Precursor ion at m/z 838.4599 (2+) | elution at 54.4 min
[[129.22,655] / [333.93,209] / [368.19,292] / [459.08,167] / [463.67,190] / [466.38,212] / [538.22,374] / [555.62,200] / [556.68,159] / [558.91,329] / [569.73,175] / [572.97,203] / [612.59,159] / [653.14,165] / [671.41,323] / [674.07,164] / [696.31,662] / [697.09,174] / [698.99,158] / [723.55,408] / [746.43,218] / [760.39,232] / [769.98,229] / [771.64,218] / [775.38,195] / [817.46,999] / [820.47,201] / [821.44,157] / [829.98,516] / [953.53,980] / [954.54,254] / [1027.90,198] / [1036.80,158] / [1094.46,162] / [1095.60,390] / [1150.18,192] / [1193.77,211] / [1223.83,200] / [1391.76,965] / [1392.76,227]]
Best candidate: (carb)-LKPAQAAPEVEVPAGR
Assignment confidence: doubtful
Interpreted peaks: a1 (129.22) | y12 2+ (612.59) | y14 2+ (696.31) | b7 (723.55) | y15 2+ (760.39) | b8 (820.47) | y9 (953.53) | y9 iso1 (954.54) | y11 (1095.60) | y12 (1223.83) | y14 (1391.76) | y14 iso1 (1392.76)

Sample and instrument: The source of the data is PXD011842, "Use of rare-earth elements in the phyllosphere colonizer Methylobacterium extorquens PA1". Derived from Methylorubrum extorquens PA1. Recorded for this sample: strain: PA1; material: bacterial cells; setting: in planta (Arabidopsis thaliana phyllosphere). The proteins underwent trypsin digestion. Recorded with HCD fragmentation (instrument: Orbitrap Fusion). The fragment scans are low resolution (about ±0.5 m/z).